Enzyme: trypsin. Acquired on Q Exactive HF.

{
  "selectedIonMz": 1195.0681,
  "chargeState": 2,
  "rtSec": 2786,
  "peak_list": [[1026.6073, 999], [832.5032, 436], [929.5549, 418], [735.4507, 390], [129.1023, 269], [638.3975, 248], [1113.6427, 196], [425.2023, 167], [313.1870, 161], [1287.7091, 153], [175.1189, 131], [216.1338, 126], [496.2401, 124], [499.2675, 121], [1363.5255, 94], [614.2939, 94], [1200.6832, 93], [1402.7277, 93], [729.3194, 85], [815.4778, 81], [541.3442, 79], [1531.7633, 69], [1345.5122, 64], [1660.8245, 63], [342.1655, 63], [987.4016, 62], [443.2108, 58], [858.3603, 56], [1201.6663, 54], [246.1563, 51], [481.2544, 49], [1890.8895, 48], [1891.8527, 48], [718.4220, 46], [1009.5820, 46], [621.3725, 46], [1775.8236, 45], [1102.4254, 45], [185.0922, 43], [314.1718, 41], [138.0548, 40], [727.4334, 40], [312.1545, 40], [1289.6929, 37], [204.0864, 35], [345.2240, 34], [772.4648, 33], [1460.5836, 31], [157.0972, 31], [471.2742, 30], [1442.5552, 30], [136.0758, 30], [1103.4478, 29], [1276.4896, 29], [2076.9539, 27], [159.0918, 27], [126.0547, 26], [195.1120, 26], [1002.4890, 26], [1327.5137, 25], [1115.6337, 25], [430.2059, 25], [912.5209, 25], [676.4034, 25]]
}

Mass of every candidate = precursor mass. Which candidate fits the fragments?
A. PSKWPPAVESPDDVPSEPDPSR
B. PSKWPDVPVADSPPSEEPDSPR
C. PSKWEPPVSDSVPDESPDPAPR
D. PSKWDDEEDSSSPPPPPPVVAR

PSKWDDEEDSSSPPPPPPVVAR, listed as D.

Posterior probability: 0.99
Annotation: [(175.12, "y1"), (246.16, "y2"), (345.22, "y3"), (541.34, "y5"), (638.40, "y6"), (735.45, "y7"), (832.50, "y8"), (929.55, "y9"), (1026.61, "y10"), (1113.64, "y11"), (1200.68, "y12"), (1287.71, "y13"), (1402.73, "y14"), (1531.76, "y15"), (1660.82, "y16"), (1775.82, "y17"), (1890.89, "y18"), (2076.95, "y19"), (185.09, "b2"), (313.19, "b3"), (499.27, "b4"), (614.29, "b5"), (729.32, "b6"), (858.36, "b7"), (987.40, "b8"), (1102.43, "b9"), (1276.49, "b11"), (1363.53, "b12"), (1460.58, "b13"), (621.37, "y6-NH3"), (718.42, "y7-NH3"), (815.48, "y8-NH3"), (912.52, "y9-NH3"), (1009.58, "y10-NH3"), (481.25, "b4-H2O"), (1345.51, "b12-H2O"), (1442.56, "b13-H2O"), (157.10, "a2"), (471.27, "a4"), (195.11, "internal PP"), (216.13, "internal SK"), (430.21, "internal KWD"), (159.09, "imm(W)")]